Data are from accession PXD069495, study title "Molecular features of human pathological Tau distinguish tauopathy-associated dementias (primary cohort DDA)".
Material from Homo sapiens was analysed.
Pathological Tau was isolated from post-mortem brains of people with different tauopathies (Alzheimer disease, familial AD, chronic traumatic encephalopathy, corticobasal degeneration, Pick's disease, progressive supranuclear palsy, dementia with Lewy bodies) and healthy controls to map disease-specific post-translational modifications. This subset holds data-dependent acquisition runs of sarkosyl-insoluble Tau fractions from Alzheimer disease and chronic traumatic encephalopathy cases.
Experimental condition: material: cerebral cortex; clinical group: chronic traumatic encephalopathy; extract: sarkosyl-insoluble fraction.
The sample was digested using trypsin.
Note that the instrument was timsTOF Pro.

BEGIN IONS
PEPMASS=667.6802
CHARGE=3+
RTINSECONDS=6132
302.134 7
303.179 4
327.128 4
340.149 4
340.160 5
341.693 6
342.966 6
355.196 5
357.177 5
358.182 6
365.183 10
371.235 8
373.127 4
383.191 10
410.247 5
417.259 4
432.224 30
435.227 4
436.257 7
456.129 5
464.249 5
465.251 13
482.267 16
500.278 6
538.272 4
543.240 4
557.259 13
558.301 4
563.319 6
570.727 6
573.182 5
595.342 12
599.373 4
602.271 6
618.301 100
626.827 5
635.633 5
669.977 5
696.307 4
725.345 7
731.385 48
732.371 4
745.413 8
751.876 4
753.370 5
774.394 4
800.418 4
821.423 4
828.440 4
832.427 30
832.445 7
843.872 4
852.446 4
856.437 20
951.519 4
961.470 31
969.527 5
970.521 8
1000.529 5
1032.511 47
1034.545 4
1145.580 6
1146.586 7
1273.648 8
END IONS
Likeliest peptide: EIGTVIDQIAETLWEQR
Match confidence: 99%
Alternatives: -
Elemental formula: C88H141N23O30 | Explained intensity: 61% | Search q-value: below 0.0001 | Protein match: Isoform 4 of Atlastin-2 (ATL2, Q8NHH9-4) | Location: 511-527 | Organism: Homo sapiens | Precursor neutral mass: 2000.019 Da
Peak labels:
ion	m/z
int. AET	302.134
y2	303.179
int. IDQ	357.177
b4-H2O	383.191
y3	432.224
b5-H2O	482.267
b5	500.278
b6-H2O	595.342
y4	618.301
y5	731.385
y6	832.427
b8	856.437
b9-H2O	951.519
y7	961.470
b9	969.527
y8	1032.511
y9	1145.580
y9 iso1	1146.586
y10	1273.648